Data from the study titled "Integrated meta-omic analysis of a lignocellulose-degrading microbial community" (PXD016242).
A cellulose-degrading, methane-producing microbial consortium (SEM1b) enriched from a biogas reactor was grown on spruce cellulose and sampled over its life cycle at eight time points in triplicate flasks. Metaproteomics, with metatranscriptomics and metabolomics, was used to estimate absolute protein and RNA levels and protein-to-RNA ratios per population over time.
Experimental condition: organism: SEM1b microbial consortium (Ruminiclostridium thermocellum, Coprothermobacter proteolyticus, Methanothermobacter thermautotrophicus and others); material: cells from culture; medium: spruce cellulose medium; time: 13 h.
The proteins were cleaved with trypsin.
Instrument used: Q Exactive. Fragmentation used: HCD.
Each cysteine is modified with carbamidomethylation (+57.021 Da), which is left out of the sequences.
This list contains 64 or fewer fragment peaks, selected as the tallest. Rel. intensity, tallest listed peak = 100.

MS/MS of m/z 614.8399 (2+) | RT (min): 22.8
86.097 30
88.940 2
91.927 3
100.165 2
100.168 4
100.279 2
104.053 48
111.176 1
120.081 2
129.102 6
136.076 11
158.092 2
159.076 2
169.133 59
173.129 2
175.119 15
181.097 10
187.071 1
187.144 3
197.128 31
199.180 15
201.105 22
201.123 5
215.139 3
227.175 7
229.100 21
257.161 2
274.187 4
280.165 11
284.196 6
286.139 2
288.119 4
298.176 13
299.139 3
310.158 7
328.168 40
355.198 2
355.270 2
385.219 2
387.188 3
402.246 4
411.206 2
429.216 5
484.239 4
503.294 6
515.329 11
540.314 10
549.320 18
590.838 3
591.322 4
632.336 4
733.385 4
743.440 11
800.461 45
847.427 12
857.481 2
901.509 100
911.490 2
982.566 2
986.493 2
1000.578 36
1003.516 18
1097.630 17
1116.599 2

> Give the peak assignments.
86.097 imm(L/I)
104.053 imm(M)
158.092 y1-NH3
159.076 int. TG
169.133 int. PV-CO
173.129 int. VT-CO
175.119 y1
187.071 int. GE
197.128 int. PV
201.105 a2
201.123 int. VT
229.100 b2
257.161 y2-NH3
274.187 y2
280.165 int. PVT-H2O
286.139 int. GEV
288.119 int. TGE
298.176 int. PVT
310.158 b3-H2O
328.168 b3
355.198 int. PVTG
385.219 y3-NH3
387.188 int. VTGE
402.246 y3
411.206 b4-H2O
429.216 b4
484.239 int. PVTGE
515.329 y4
540.314 y10-H2O^2
549.320 y10^2
743.440 y6
800.461 y7
901.509 y8
982.566 y9-H2O
1000.578 y9
1097.630 y10

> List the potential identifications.
- MPVTGEVLQVR [99%]

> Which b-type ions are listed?
b2, b3 and b4.

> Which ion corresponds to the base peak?
For m/z 901.509, the assignment is y8: the last 8 residues (TGEVLQVR), charge 1+.